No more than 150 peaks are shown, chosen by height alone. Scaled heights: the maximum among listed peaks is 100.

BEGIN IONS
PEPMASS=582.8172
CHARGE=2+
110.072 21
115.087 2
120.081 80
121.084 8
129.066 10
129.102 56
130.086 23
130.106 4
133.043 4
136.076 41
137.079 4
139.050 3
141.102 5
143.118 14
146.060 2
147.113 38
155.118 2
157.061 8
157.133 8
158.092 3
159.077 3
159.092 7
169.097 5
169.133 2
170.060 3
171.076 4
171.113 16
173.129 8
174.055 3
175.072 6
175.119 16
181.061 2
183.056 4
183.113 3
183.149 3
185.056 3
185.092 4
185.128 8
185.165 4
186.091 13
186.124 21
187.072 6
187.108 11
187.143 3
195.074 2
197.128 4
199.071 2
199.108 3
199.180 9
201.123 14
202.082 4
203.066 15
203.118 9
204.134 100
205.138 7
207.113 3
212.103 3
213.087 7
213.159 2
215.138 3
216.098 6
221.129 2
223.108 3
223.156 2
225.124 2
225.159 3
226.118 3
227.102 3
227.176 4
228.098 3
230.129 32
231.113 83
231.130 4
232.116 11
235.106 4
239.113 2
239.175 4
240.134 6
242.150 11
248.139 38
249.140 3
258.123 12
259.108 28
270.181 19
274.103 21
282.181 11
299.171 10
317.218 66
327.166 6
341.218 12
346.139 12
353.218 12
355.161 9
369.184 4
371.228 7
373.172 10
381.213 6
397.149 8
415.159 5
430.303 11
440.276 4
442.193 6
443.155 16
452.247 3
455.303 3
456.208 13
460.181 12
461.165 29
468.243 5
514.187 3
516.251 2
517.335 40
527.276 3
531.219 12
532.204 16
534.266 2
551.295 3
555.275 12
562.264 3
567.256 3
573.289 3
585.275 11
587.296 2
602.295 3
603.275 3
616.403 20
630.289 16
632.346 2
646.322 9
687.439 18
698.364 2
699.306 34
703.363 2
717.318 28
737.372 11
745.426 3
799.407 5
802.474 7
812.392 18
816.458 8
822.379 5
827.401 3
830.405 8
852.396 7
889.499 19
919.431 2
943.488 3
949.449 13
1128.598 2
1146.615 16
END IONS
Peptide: QFSDAVSIIGK
Assignment confidence: very strong, 99%
PTMs: none; Chemical formula: C52H85N13O17; Error: +1.0 ppm; Share of listed intensity explained: 54%; Bonds covered: 9 of 10; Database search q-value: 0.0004; Order taken from the database: Q1-F2
What each peak is:
120.081: Imm-F
121.084: Imm-F isotope
129.102: y1-H2O+
130.086: y1-NH3+
130.106: y1-H2O+ isotope
143.118: internal AV-CO
147.113: y1+
159.077: internal DA-CO
171.113: internal AV
173.129: internal SI-CO
175.072: internal SD-CO
183.113: internal SI-H2O
185.056: internal SD-H2O
186.124: y2-H2O+
187.072: internal DA
187.108: y2-NH3+
199.180: internal II-CO
201.123: internal SI
203.066: internal SD
204.134: y2+
205.138: y2+ isotope
207.113: internal FS-CO
227.176: internal II
235.106: internal FS
248.139: a2+
258.123: b2-H2O+
259.108: b2-NH3+
274.103: internal SDA
317.218: y3+
346.139: b3-NH3+
371.228: internal AVSI
373.172: internal SDAV
430.303: y4+
460.181: b4-H2O+
461.165: b4-NH3+
517.335: y5+
531.219: b5-H2O+
532.204: b5-NH3+
616.403: y6+
630.289: b6-H2O+
687.439: y7+
717.318: b7-H2O+
802.474: y8+
830.405: b8-H2O+
889.499: y9+
943.488: b9-H2O+

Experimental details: The study's record names Spodoptera frugiperda and Trichoplusia ni. Experimental condition: strain: Sf21; material: cells; extract: tryptic peptides, high pH reversed-phase prefractionated; method: MaxQuant Andromeda peak list, HCD FTMS. The digest was prepared with trypsin. Fragment peaks have been charge-reduced to 1+ wherever their charge could be determined.